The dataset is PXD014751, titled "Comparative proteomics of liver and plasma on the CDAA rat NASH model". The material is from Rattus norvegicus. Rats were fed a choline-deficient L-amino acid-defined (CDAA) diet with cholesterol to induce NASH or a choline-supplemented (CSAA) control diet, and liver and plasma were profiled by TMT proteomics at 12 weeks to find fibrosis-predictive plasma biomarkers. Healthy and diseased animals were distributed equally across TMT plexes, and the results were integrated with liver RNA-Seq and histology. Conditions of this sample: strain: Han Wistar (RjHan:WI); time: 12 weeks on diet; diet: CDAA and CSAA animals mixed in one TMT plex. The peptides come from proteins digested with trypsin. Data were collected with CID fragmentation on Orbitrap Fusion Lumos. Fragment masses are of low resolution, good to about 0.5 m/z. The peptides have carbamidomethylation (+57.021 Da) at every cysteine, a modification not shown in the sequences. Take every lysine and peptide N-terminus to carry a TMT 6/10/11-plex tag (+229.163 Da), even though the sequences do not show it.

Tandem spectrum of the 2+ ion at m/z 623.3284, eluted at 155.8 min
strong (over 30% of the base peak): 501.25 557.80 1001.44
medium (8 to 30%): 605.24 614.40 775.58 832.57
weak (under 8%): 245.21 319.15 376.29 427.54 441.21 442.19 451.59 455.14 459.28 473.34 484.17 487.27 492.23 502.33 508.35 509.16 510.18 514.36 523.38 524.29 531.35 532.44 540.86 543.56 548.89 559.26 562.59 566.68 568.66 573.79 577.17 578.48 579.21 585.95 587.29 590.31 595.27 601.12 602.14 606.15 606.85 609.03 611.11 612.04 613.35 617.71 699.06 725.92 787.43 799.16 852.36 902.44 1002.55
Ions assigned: 245.21 = y2, 614.40 = parent-H2O^2, 787.43 = b5, 902.44 = b6, 1001.44 = b7, 1002.55 = b7 iso1
Proposed sequence: DQEGQDVLL (very high, 99%)
PTMs: only the fixed ones
Calculated mass: 1244.6451 Da
Precursor neutral mass: 1244.642 Da
Specificity: one end was not made by the enzyme